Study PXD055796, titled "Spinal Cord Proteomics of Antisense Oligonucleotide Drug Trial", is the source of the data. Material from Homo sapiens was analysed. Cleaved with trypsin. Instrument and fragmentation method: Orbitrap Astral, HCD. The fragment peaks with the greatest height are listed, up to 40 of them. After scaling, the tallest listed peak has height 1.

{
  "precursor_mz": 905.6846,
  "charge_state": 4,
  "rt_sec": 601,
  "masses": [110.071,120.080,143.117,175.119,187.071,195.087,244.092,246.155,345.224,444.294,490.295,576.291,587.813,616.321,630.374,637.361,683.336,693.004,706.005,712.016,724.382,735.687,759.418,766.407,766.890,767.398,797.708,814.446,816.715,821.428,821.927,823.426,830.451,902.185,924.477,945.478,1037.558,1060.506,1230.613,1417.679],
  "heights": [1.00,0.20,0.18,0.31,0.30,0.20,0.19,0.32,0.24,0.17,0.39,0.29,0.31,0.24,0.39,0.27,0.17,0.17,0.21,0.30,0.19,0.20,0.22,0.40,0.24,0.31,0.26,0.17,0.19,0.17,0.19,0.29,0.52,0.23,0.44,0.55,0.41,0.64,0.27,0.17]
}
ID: (+304.21)-GGAFEGTLHGPFGHGYGEGAGEGIDDAEWVVAR
Confidence: 99%
Formula: C155[13C]7H232N42[15N]2O51 | Intensity explained: 76% | Backbone bonds with an ion: 20 of 32 | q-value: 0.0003 | From protein: EH domain-containing protein 3 (EHD3, Q9NZN3) | Residues: 411-443 | Residues the ladder does not order: G1-A3, P11-G13, H14-G15, Y16-E22, G23-I24
Ion assignments:
| m/z | ion |
|---|---|
| 110.071 | imm H |
| 120.080 | imm F |
| 175.119 | y1 |
| 187.071 | int. EG |
| 195.087 | int. HG |
| 244.092 | int. GEG |
| 246.155 | y2 |
| 345.224 | y3 |
| 444.294 | y4 |
| 490.295 | b3 |
| 576.291 | b15(3+) |
| 587.813 | b9(2+) |
| 616.321 | b10(2+) |
| 630.374 | y5 |
| 637.361 | b4 |
| 759.418 | y6 |
| 766.407 | b5 |
| 766.890 | b13(2+) |
| 767.398 | b13(2+) 13C |
| 823.426 | b6 |
| 830.451 | y7 |
| 924.477 | b7 |
| 945.478 | y8 |
| 1037.558 | b8 |
| 1060.506 | y9 |
| 1230.613 | y11 |